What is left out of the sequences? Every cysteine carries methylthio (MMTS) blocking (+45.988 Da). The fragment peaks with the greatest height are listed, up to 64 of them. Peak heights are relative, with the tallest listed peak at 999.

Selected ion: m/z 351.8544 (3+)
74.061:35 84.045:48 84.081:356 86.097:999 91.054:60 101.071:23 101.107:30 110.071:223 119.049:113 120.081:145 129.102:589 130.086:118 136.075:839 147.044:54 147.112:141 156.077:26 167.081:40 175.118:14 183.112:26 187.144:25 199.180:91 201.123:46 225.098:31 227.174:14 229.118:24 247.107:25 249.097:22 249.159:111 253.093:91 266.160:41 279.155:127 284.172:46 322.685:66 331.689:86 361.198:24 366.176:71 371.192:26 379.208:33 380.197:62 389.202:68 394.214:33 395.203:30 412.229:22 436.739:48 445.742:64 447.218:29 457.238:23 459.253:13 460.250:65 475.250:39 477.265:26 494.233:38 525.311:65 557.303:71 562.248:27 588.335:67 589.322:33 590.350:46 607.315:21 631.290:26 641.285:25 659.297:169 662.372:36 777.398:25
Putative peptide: YIDHLQHK
Match confidence: high, 99%
Bonds covered: 7 of 7
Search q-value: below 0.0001
Protein's organism: Saccharomyces cerevisiae
Order not fixed by the main ion series: none
What each peak is:
y(1)++: 74.061
immonium Q-NH3: 84.045
immonium K-NH3: 84.081
immonium L/I: 86.097
immonium Q: 101.071
immonium K: 101.107
immonium H: 110.071
y(1)-H2O: 129.102
y(1)-NH3: 130.086
immonium Y: 136.075
y(1): 147.112
internal-ID-CO: 201.123
internal-DH-CO: 225.098
internal-ID: 229.118
a(2): 249.159
internal-DH: 253.093
y(2)-H2O: 266.160
y(2): 284.172
y(5)++: 331.689
internal-IDH: 366.176
internal-HLQ: 379.208
y(6)-H2O++: 380.197
y(6)++: 389.202
y(3)-NH3: 395.203
y(3): 412.229
y(7)-H2O++: 436.739
y(7)++: 445.742
internal-DHLQ: 494.233
y(4): 525.311
y(5): 662.372
y(6): 777.398

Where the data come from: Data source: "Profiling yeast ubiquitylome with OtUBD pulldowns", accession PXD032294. The sample was sourced from Saccharomyces cerevisiae. Conditions of this sample: material: whole cell lysate, affinity pulldown eluate; medium: YPD; time: mid-exponential phase. The digesting enzyme was trypsin. The peptides were measured on Q Exactive.